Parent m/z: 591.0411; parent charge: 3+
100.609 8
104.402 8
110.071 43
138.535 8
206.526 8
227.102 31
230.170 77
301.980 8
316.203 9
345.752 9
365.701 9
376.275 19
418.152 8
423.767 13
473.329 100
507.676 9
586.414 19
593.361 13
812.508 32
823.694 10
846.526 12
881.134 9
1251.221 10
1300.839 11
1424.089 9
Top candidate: (+229.16)-K(+229.16)MQLPELPK(+229.16) (very high, 99%)
Calculated monoisotopic mass: 1770.1046 Da
Protein: Tyrosine-protein kinase JAK1 (JAK1, P23458)
Residues: 205-213
Taxon: Homo sapiens
Observed mass: 1770.101 Da
Residues the ladder does not order: K1-Q3, P5-E6
Peak annotations:
227.102 → PE internal
230.170 → intact tag
376.275 → y1+
423.767 → b3++
473.329 → y2+
586.414 → y3+
593.361 → b6++
812.508 → y5+
846.526 → b3+

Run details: Sample origin: Homo sapiens. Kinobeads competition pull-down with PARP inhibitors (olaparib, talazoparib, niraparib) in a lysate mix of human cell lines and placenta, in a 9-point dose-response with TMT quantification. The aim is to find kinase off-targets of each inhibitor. Sample details: material: lysate mix of HEK293, K-562, HepG2 cells and placenta; method: kinobeads pull-down, TMT labelled. The digestion used trypsin.